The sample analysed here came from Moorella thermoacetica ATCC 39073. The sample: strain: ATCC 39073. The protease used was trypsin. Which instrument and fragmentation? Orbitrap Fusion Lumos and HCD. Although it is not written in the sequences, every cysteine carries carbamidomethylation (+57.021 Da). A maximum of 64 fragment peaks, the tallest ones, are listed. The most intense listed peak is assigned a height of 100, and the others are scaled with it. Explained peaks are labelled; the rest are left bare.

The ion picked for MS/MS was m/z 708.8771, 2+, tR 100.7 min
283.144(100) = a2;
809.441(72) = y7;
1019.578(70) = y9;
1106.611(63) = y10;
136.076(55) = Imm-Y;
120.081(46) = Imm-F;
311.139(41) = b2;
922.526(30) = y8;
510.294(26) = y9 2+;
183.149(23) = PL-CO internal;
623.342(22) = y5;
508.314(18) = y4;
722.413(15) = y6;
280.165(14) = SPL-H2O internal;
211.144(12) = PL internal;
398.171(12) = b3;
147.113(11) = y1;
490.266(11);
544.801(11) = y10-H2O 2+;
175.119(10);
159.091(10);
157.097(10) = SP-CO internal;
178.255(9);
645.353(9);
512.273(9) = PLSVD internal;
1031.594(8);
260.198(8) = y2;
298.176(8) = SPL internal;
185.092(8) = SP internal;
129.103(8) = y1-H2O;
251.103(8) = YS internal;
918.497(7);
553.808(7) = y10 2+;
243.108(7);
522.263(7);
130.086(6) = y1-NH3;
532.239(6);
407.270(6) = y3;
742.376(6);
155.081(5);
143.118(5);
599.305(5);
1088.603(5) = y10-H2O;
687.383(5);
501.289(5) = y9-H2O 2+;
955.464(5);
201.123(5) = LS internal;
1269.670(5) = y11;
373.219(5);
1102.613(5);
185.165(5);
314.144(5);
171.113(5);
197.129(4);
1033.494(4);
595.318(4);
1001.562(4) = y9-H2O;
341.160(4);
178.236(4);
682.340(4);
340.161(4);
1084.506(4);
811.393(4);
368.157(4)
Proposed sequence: FYSPLSVDTFLK
Conf.: very high
Chemical formula: C69H101N13O19
Calculated mass: 1415.7337 Da
Precursor error: +4.2 ppm
Share of listed intensity explained: 81%
Observed mass: 1415.740 Da
Likely interfering peptide: AGNAALEEVVMALK [z=2] - b3 243.108 | b4 314.144 | y8 918.497 | y10 1102.613